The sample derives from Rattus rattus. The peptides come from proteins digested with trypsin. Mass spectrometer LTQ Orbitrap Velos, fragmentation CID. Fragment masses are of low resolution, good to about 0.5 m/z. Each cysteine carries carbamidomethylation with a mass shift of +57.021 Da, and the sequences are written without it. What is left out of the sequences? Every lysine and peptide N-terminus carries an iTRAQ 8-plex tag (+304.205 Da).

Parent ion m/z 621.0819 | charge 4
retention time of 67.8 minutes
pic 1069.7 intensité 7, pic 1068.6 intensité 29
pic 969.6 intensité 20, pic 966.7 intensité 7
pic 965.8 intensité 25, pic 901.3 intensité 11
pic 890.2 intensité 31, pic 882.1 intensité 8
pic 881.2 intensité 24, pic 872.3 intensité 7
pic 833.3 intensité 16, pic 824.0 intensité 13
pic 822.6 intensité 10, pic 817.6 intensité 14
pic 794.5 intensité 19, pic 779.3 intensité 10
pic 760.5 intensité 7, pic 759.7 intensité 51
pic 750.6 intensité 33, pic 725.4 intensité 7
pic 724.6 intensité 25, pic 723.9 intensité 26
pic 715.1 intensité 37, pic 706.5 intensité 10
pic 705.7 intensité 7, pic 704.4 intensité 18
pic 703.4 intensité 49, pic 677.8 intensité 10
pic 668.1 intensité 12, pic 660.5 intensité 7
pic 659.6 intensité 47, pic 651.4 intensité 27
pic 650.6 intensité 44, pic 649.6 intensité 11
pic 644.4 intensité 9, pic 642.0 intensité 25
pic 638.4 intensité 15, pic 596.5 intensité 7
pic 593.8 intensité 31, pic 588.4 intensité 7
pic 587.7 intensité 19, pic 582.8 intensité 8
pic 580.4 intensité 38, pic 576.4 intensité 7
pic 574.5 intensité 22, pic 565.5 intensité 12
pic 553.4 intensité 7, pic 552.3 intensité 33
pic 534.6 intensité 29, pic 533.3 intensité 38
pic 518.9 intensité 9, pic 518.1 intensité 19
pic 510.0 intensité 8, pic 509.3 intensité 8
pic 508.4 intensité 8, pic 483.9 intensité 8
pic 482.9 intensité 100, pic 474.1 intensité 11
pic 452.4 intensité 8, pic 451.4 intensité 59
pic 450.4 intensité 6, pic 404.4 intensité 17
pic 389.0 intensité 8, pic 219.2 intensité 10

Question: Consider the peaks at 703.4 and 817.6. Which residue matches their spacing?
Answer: The separation is 114.2, consistent with asparagine (N) at residue mass 114.0.

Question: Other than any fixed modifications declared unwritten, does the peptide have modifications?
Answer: Yes. Present: oxidation on M6.

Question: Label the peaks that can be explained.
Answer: y1 +K 451.4 | y2 +T 552.3 | y9^2+ 659.6 | y10^2+ +E 723.9 | y11^2+ +A 759.7 | y12^2+ +M(ox) 833.3 | y13^2+ +N 890.2 | y13^3+ 593.8 | b1 +V 404.4 | b2 +E 533.3 | b4 +AV 703.4 | b5 +N 817.6 | b8^2+ +M(ox)AE 582.8 | b10^2+ +GI 668.1 | b11^2+ +I 724.6 | b14^2+ +HDT 901.3 | b15^2+ +E 965.8 | y12-H2O^2+ 824.0 | a3 576.4 | b6^2+ or y10^3+ 482.9 | y15^3+ or y9-H2O^2+ 650.6 | y1 isotope 452.4 | y2 isotope 553.4 | b4 isotope 704.4

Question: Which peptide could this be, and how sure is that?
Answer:
* VEAVNM(ox)AEGIIHDTETK, probability 0.99

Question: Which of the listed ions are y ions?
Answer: y1, y2, y9, y10, y11, y12 and y13.